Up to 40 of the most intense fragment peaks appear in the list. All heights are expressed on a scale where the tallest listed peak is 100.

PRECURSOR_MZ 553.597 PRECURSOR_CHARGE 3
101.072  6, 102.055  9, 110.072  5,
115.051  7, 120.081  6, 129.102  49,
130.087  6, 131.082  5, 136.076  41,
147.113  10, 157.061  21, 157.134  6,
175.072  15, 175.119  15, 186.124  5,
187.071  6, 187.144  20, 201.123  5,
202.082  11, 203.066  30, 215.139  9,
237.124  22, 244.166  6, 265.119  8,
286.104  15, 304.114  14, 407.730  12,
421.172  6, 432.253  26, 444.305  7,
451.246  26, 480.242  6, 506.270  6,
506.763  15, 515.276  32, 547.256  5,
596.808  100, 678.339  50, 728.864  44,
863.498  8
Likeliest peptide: SDTYYQSPTGDRIR
Assignment confidence: high
Mods: none; Elemental formula: C70H107N21O26; Theoretical neutral mass: 1657.7696 Da; Bonds covered: 8 of 13; Source protein: Methyl-CpG-binding domain protein 1 (MBD1, Q9UIS9); Protein positions: 31-44; Residues whose order the peaks leave open: S1-D2, P8-D11, R12-I13
Peak identities:
m/z 101.072: imm. Q
m/z 136.076: imm. Y
m/z 175.072: a2
m/z 175.119: y1
m/z 203.066: b2
m/z 237.124: TY-CO internal
m/z 265.119: TY internal
m/z 286.104: b3-H2O
m/z 304.114: b3
m/z 407.730: y7^2
m/z 444.305: y3
m/z 451.246: y8^2
m/z 506.270: y9-H2O^2
m/z 506.763: y9-NH3^2
m/z 515.276: y9^2
m/z 596.808: y10^2
m/z 678.339: y11^2
m/z 728.864: y12^2

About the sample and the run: The sample under study is from Homo sapiens. Recorded for this sample: strain: K562; material: nuclear fraction; extract: total protein; method: nanoLC-MS/MS Q Exactive Plus, data-dependent. The digestion used trypsin. Precursors were fragmented using HCD.